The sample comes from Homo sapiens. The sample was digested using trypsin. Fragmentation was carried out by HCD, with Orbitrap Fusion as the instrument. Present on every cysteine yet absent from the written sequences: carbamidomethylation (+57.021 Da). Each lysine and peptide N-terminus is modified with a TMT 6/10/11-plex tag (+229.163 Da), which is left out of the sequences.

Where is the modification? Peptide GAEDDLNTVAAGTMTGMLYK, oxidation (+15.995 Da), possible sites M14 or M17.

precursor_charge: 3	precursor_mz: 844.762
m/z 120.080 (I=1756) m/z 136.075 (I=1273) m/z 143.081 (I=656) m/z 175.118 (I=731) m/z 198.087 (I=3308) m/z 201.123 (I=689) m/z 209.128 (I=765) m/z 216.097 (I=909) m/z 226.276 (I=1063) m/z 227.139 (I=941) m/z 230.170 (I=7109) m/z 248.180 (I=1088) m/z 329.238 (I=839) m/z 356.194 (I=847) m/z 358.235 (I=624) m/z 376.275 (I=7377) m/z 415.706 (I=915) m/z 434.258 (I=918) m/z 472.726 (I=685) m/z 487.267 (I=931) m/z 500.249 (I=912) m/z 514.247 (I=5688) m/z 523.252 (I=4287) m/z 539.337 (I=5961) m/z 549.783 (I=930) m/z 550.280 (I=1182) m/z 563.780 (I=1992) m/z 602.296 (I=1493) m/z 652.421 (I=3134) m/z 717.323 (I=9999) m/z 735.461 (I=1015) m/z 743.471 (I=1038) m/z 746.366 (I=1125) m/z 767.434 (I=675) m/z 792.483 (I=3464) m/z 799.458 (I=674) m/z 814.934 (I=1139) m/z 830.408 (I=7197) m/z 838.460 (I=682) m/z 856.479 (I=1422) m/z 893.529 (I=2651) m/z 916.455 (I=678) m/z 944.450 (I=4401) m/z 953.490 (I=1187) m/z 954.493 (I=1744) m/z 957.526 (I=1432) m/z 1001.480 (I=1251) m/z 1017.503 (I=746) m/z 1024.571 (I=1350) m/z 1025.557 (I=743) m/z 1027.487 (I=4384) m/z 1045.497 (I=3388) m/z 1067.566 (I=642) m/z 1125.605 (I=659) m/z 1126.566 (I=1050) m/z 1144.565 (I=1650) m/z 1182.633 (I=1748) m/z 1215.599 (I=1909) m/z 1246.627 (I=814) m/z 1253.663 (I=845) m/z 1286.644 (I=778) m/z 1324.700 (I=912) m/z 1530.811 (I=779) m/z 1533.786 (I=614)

The modification is assigned to M17: GAEDDLNTVAAGTMTGM[+15.9949]LYK. ion(s): y4 at 799.458, y5 at 856.479 and y6 at 957.526 | fits: M17 | does not fit: M14.

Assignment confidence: high
Ion assignments: immonium Y at 136.075, AA internal at 143.081, NT-18 internal at 198.087, TV internal at 201.123, NT internal at 216.097, whole tag at 230.170, y1 at 376.275, b3 at 487.267, y2 at 539.337, b4 at 602.296, y3 at 652.421, b5 at 717.323, y4-64 at 735.461, y5-64 at 792.483, y4 at 799.458, b6 at 830.408, y5 at 856.479, y6-64 at 893.529, a7 at 916.455, b7 at 944.450, y6 at 957.526, a8 at 1017.503, y7-64 at 1024.571, b8-18 at 1027.487, b8 at 1045.497, b9 at 1144.565, y9-64 at 1182.633, b10 at 1215.599, y9 at 1246.627, b11 at 1286.644